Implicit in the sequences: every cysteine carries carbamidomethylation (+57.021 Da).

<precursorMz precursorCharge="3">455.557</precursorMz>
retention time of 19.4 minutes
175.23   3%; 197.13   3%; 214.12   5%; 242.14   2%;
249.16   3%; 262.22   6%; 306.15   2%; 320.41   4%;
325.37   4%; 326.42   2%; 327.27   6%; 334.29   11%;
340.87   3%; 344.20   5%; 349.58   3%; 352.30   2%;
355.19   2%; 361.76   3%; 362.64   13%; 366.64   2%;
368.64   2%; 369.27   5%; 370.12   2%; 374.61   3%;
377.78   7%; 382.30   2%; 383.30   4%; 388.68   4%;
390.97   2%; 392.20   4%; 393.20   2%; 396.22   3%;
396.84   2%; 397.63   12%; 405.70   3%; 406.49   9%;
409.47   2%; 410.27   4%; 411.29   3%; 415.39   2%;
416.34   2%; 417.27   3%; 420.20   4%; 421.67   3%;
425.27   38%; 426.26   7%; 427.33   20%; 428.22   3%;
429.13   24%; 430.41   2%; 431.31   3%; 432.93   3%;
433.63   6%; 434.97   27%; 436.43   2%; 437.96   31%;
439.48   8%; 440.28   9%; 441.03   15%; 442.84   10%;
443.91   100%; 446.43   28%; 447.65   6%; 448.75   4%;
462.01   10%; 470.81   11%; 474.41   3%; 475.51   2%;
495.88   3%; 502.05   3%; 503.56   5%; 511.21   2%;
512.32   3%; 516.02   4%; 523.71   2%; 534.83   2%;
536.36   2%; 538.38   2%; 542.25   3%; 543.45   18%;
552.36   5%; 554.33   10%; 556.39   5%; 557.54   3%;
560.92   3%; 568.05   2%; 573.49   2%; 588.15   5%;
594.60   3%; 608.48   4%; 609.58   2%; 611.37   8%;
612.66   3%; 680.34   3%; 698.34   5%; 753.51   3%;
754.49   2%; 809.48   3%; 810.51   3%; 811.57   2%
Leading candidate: GRLQTE[Dehydrated]SGEYSR, 0.75; or GRLQT[Dehydrated]ESGEYSR, 0.10; or another sequence or form, 0.15
The site of the modification is ambiguous.
Protein: Myosin-1 (Myh1, Q5SX40); Organism: Mus musculus; Observed mass: 1363.649 Da
Annotated peaks (best match): 175.23 y1+; 214.12 b2+; 262.22 y2+; 327.27 b3+; 334.29 b6++; 406.49 b8++; 425.27 y3+; 426.26 y3+ 13C; 427.33 a4+; 462.01 b9-H2O++; 470.81 b9++; 543.45 b10-H2O++; 554.33 y4+; 556.39 b5+; 611.37 y5+; 698.34 y6+; 809.48 y7+

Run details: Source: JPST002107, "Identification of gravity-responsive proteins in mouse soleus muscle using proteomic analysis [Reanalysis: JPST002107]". The biological material was derived from Mus musculus. Enzyme: trypsin. Acquisition details: instrument LTQ Orbitrap Elite, fragmentation CID. Fragments were measured at unit resolution, so match them within 0.5 m/z.